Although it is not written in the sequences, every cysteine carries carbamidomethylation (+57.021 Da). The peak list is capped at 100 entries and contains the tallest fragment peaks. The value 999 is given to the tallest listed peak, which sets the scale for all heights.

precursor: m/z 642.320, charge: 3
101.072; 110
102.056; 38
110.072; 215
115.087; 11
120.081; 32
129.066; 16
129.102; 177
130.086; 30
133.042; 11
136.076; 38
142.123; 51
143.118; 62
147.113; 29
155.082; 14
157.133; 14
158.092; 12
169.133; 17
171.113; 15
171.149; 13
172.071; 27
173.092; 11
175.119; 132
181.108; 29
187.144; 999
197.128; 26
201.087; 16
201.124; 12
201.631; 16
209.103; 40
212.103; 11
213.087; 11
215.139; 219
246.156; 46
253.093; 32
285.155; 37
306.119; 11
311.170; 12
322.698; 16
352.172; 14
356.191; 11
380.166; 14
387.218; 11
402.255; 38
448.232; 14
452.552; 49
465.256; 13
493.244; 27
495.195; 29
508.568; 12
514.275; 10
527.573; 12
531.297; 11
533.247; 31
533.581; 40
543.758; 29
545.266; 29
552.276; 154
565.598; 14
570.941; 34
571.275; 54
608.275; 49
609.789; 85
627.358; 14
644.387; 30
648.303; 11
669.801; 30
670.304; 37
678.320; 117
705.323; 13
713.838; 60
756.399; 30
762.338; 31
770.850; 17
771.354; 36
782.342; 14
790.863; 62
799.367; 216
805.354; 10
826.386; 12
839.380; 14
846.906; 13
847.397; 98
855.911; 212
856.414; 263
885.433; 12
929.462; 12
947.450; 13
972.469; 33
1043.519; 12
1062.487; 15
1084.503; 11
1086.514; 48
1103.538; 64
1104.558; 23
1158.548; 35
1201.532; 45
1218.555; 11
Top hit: TILGNAHDNSEELERAR (99%)
Chemical formula: C78H129N27O30 | Matched intensity: 77% | Taxon: Homo sapiens | Measured neutral mass: 1923.938 Da | Residues the ladder does not order: T1-I2, N9-E11
Peak identities:
mz,ion
102.056,Imm-E
110.072,Imm-H
143.118,internal LG-CO
158.092,y1-NH3
171.113,internal LG
172.071,internal GN
175.119,y1
181.108,internal AH-CO
187.144,a2
197.128,b2-H2O
201.631,y3++
209.103,internal AH
215.139,b2
246.156,y2
253.093,internal HD
285.155,internal LGN
322.698,y5++
356.191,internal LGNA
380.166,internal GNAH
387.218,y6++
402.255,y3
514.275,y4-NH3
531.297,y4
533.247,y14+++
533.581,y14+++ 13C
543.758,y9-NH3++
552.276,y9++
570.941,y15+++
571.275,y15+++ 13C
609.789,y10++
627.358,y5-NH3
644.387,y5
669.801,y11-NH3++
670.304,y11-NH3++ 13C
678.320,y11++
705.323,y12-NH3++
713.838,y12++
756.399,y6-NH3
770.850,y13++
790.863,y14-NH3++
799.367,y14++
846.906,y15-H2O++
847.397,y15-NH3++
855.911,y15++
856.414,y15++ 13C
885.433,y7-NH3
972.469,y8-NH3
1086.514,y9-NH3
1103.538,y9
1201.532,y10-NH3
1218.555,y10

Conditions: The sample was taken from Homo sapiens. Recorded for this sample: material: peripheral blood mononuclear cells; treatment: untreated control; extract: cytoplasmic proteins; method: LC-MS/MS, Q Exactive. Digestion: trypsin. Method used for fragmentation: HCD.